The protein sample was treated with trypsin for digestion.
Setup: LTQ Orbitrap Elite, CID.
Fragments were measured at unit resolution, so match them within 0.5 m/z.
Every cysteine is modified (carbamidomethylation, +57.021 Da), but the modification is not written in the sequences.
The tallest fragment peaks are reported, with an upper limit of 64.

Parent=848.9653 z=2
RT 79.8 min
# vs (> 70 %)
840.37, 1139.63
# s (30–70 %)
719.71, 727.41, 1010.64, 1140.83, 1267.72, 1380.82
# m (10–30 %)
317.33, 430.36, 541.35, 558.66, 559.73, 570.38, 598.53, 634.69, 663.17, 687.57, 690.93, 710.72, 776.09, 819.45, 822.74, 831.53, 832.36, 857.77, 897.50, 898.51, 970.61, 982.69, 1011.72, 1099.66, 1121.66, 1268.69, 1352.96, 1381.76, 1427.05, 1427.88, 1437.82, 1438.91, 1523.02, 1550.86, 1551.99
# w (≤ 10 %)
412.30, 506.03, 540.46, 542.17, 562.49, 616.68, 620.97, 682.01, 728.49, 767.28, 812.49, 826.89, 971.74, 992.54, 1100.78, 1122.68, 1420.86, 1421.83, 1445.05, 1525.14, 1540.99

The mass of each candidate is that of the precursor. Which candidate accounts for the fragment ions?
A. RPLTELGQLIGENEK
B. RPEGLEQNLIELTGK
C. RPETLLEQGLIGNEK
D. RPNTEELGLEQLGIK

Answer: D

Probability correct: 99%
Ions assigned: 317.33 y3+, 430.36 y4+, 506.03 b9++, 540.46 y5-H2O+, 541.35 y5-NH3+ or y10-H2O++, 570.38 a5+, 687.57 y6+, 690.93 b12++, 719.71 b13++, 727.41 b6+, 728.49 b6+ isotope, 776.09 b14++, 812.49 a7+, 840.37 parent-H2O++, 897.50 b8+, 898.51 b8+ isotope, 970.61 y9+, 971.74 y9+ isotope, 992.54 b9-H2O+, 1010.64 b9+, 1011.72 b9+ isotope, 1099.66 y10+, 1100.78 y10+ isotope, 1121.66 b10-H2O+, 1139.63 b10+, 1140.83 b10+ isotope, 1267.72 b11+, 1268.69 b11+ isotope, 1380.82 b12+, 1381.76 b12+ isotope, 1420.86 b13-NH3+, 1421.83 b13-NH3+ isotope, 1437.82 b13+, 1438.91 b13+ isotope, 1540.99 y14+, 1550.86 b14+, 1551.99 b14+ isotope